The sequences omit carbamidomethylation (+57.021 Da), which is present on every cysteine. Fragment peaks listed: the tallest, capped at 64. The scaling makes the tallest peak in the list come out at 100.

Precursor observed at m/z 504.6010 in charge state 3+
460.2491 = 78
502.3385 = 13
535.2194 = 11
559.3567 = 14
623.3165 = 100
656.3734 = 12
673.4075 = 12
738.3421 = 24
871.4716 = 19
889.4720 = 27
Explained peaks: y4 460.2491; y5 623.3165; y6 738.3421; b4 502.3385; b5 559.3567; b6 673.4075; b8 889.4720; b6-NH3 656.3734; b8-H2O 871.4716
Proposed sequence: KLLFGNTDYGDLR - confident, 99%
Modifications: none
Matched intensity: 97%
Cleavages seen: 6 of 12
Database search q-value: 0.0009
Observed mass: 1510.781 Da
Termini: one end was not made by the enzyme
Order not fixed by the main ion series: K1-F4, G10-R13

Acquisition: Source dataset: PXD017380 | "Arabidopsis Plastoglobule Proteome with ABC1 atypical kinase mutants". Taxonomy: Arabidopsis thaliana. Sample conditions: strain: Col-0; time: 2.5 weeks growth; medium: soil, 16 hour photoperiod. Proteolytic enzyme: trypsin. Instrument of acquisition: Q Exactive.